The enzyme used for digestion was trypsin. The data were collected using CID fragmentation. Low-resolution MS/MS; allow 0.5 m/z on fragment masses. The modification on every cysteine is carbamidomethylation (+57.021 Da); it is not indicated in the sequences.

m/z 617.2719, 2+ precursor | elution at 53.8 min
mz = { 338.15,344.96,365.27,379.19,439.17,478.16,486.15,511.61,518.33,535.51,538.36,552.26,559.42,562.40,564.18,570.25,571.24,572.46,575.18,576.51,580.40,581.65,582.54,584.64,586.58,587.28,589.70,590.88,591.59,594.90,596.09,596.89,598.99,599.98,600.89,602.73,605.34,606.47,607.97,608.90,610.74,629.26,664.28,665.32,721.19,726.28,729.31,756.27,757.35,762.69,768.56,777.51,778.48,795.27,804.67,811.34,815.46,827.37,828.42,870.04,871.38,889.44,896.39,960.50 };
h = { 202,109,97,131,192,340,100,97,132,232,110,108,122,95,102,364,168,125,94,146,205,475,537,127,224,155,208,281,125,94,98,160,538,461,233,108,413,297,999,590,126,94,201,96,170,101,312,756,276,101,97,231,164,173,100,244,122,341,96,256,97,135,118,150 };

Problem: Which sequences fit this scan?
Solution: AGDYAWMTYR
Confidence in the match: 0.99

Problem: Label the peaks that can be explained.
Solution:
| m/z | ion |
|---|---|
| 338.15 | y2 |
| 439.17 | y3 |
| 478.16 | b5 |
| 552.26 | y4-H2O |
| 570.25 | y4 |
| 571.24 | y4 isotope |
| 581.65 | y9++ |
| 607.97 | prec-H2O++ |
| 664.28 | b6 |
| 665.32 | b6 isotope |
| 756.27 | y5 |
| 757.35 | y5 isotope |
| 795.27 | b7 |
| 827.37 | y6 |
| 828.42 | y6 isotope |
| 896.39 | b8 |

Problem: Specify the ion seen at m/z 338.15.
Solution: m/z 338.15: y2, the last 2 residues (YR), charge 1+.

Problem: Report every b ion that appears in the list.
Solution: b5, b6, b7 and b8.